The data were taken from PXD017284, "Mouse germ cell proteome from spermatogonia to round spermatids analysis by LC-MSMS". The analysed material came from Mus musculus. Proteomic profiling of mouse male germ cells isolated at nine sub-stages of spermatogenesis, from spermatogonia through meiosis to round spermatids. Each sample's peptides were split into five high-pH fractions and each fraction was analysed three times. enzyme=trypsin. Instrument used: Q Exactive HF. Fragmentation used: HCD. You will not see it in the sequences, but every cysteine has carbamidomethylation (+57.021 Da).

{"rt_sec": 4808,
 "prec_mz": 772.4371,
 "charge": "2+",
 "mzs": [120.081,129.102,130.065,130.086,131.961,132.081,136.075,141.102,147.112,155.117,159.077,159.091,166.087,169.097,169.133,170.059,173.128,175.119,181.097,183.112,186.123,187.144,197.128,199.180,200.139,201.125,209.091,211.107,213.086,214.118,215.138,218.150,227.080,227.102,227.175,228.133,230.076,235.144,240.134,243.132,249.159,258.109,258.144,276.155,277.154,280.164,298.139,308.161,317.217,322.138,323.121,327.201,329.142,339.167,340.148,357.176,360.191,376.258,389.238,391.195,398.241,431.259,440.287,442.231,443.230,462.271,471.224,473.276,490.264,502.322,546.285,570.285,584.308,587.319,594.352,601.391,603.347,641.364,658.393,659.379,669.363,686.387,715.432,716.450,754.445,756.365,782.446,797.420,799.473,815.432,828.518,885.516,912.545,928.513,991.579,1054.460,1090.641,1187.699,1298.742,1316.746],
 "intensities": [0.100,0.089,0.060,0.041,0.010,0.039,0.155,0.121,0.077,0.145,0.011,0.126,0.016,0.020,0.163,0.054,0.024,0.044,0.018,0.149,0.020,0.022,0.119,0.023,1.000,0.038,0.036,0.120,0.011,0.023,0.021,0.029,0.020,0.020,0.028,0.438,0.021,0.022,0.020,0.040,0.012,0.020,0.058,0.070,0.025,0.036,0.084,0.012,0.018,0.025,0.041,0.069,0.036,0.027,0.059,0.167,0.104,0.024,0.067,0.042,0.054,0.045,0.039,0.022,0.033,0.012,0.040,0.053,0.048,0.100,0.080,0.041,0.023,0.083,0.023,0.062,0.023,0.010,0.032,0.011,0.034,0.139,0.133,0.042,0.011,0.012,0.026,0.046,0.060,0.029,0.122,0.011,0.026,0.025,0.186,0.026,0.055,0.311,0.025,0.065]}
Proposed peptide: NIEPVYLNVLLEK
Certainty: 0.99
Mass error: -3.9 ppm; Share of listed intensity explained: 68%; Backbone bonds with an ion: 11 of 12; Species: Mus musculus; Precursor neutral mass: 1542.860 Da; Order not shown by the fragments: N1-I2
Explained peaks: [(129.102, "y1-H2O"), (130.086, "y1-NH3"), (136.075, "Imm-Y"), (147.112, "y1"), (169.133, "internal PV-CO"), (186.123, "internal NV-CO"), (197.128, "internal PV"), (199.180, "internal LL-CO"), (200.139, "a2"), (209.091, "internal EP-H2O"), (211.107, "b2-NH3"), (214.118, "internal NV"), (215.138, "internal IE-CO"), (227.102, "internal EP"), (227.175, "internal LL"), (228.133, "b2"), (243.132, "internal IE"), (249.159, "internal YL-CO"), (258.144, "y2-H2O"), (276.155, "y2"), (277.154, "internal YL"), (327.201, "internal LNV"), (339.167, "b3-H2O"), (340.148, "b3-NH3"), (357.176, "b3"), (360.191, "internal PVY"), (389.238, "y3"), (391.195, "internal YLN"), (440.287, "internal LNVL"), (473.276, "internal PVYL"), (490.264, "internal VYLN"), (502.322, "y4"), (587.319, "internal PVYLN"), (594.352, "y10++"), (601.391, "y5"), (686.387, "internal PVYLNV"), (715.432, "y6"), (828.518, "y7"), (991.579, "y8"), (1090.641, "y9"), (1187.699, "y10"), (1298.742, "y11-H2O"), (1316.746, "y11")]